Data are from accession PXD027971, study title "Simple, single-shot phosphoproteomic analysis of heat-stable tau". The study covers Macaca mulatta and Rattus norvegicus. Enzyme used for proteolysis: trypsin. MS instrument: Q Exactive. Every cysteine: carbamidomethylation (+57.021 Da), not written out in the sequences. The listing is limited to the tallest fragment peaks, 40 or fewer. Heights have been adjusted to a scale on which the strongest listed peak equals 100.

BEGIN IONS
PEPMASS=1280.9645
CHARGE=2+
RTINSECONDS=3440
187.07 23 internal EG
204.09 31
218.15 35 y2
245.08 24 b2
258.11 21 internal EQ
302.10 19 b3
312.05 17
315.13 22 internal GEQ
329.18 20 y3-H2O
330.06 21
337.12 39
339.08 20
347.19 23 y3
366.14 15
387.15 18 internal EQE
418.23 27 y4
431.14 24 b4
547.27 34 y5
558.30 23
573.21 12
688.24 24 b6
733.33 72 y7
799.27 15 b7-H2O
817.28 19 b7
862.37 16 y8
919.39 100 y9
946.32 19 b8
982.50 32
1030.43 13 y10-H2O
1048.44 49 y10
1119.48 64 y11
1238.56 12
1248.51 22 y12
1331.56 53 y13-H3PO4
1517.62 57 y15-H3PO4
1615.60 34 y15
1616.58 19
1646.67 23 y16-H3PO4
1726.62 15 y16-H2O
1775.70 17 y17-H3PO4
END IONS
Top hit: DEGEQEEEGET[+79.9663]EAEGEGEEAEAK
Estimated confidence: 99%
Close rivals: none found
Modified residues: phosphorylation on T11
Molecular formula: C96H146N25O55P
Mass error: +0.4 ppm
Intensity explained: 79%
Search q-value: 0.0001
Source protein: Neurofilament medium polypeptide (Nefm, P12839)
Protein positions: 554-576
Organism: Rattus norvegicus